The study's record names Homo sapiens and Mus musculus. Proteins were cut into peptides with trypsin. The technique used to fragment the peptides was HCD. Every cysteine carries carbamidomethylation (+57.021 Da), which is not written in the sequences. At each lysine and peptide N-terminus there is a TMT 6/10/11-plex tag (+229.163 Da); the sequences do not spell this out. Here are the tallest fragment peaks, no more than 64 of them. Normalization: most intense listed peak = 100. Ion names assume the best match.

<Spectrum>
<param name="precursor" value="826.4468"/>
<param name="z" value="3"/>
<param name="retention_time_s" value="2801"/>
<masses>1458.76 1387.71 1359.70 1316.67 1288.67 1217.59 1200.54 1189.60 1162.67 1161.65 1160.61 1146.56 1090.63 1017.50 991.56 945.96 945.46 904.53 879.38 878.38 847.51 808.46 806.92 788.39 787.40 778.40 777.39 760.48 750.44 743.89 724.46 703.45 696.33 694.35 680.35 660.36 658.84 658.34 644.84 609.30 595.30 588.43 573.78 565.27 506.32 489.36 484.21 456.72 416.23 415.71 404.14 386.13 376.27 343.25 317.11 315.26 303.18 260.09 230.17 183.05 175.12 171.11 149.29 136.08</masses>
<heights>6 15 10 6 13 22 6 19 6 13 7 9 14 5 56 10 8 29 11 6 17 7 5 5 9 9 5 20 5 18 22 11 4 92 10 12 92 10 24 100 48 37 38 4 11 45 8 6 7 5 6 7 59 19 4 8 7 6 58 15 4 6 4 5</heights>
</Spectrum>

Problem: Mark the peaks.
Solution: 171.11 internal AV; 230.17 whole tag; 260.09 internal SGD; 317.11 internal GSGD; 376.27 y1; 415.71 b5²⁺; 416.23 b2; 489.36 y2; 565.27 b9-NH3²⁺; 573.78 b9²⁺; 588.43 y3; 609.30 b10²⁺; 658.84 b11²⁺; 694.35 b12²⁺; 703.45 y4; 743.89 b13²⁺; 760.48 y5; 778.40 b14-H2O²⁺; 787.40 b14²⁺; 847.51 y6; 904.53 y7; 945.46 b18²⁺; 945.96 b18²⁺ 13C; 991.56 y8; 1090.63 y9; 1146.56 b9; 1189.60 a10; 1217.59 b10; 1288.67 a11; 1316.67 b11; 1359.70 a12; 1387.71 b12

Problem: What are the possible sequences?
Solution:
- ADREETTGGAVAVSGSGDVLK	0.99

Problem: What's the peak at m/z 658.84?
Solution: The peak at m/z 658.84 comes from b11²⁺, that is, the first 11 residues (ADREETTGGAV), charge 2+.

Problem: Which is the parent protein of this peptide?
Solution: Bromodomain adjacent to zinc finger domain protein 2A (Baz2a, Q91YE5, Mus musculus), residues 515 to 535.

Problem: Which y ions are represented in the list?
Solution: y1, y2, y3, y4, y5, y6, y7, y8 and y9.

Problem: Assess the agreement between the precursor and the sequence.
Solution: Error +0.4 ppm vs. calculated m/z 826.4464.